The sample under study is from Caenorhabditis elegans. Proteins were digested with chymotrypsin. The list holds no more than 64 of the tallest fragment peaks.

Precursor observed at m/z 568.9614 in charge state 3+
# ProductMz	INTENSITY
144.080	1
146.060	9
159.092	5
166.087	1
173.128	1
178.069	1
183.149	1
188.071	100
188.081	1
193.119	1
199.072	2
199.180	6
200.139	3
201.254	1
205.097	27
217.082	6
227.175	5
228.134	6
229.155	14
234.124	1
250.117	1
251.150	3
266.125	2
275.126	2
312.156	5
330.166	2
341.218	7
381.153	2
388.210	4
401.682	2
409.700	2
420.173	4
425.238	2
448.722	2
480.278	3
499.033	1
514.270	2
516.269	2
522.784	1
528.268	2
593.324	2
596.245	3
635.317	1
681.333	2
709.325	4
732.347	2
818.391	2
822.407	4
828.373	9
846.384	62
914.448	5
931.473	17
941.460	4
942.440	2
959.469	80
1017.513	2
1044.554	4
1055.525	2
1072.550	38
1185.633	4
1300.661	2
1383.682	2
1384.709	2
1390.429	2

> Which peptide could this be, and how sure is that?
IHHQDTNILIDTVW
Match probability: 99%

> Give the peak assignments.
m/z 159.09: imm W
m/z 199.07: internal DT-H2O
m/z 199.18: internal IL-CO
m/z 200.14: internal NI-CO
m/z 205.10: y1
m/z 217.08: internal DT
m/z 227.18: internal IL
m/z 228.13: internal NI
m/z 251.15: b2
m/z 266.13: internal HQ
m/z 275.13: internal HH
m/z 312.16: internal IDT-H2O
m/z 330.17: internal IDT
m/z 341.22: internal NIL
m/z 381.15: internal HQD
m/z 388.21: b3
m/z 516.27: b4
m/z 528.27: b9-NH3++
m/z 593.32: b10++
m/z 732.35: b6
m/z 818.39: a7
m/z 828.37: b7-H2O
m/z 846.38: b7
m/z 931.47: a8
m/z 941.46: b8-H2O
m/z 942.44: b8-NH3
m/z 959.47: b8
m/z 1044.55: a9
m/z 1055.53: b9-NH3
m/z 1072.55: b9
m/z 1185.63: b10
m/z 1300.66: b11

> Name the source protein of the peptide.
Importin subunit alpha-3 (ima-3, Q19969), residues 244 to 257 (shared; other genes: 1).

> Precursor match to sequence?
Expected m/z 568.9616; deviation -0.4 ppm.

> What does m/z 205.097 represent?
The m/z 205.097 peak is y1, meaning the last residue (W), charge 1+.

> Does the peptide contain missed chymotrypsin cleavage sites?
No cut occurred after L9, so the count is 1.